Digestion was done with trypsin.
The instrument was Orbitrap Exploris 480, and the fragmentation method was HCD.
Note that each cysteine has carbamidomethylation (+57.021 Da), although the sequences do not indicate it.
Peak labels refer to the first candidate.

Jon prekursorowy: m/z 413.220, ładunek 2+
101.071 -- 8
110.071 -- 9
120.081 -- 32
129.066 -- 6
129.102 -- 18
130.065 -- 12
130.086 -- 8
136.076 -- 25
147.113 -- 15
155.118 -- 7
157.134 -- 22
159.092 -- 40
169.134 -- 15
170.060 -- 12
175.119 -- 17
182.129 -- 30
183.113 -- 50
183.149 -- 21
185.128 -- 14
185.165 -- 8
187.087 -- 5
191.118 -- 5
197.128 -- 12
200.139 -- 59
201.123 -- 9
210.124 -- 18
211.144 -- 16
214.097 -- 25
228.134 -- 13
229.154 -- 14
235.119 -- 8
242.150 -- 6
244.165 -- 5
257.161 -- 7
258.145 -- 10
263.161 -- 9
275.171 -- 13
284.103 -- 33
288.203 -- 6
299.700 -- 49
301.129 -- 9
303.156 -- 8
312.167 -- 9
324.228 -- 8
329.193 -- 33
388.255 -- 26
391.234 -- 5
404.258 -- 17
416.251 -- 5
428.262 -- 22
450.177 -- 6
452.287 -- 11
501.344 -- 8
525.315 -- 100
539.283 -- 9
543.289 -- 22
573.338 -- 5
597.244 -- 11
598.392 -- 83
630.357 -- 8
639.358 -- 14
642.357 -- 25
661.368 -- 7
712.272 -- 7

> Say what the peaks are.
175.119 y1, 329.193 y3, 428.262 y4, 525.315 y5, 263.161 y5++, 639.358 y6, 301.129 b2, 312.167 y3-NH3, 284.103 b2-NH3, 159.092 immonium W

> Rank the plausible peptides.
WNPVPGR
Probability correct: 90%

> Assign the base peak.
For m/z 525.315, the assignment is y5: the last 5 residues (PVPGR), charge 1+.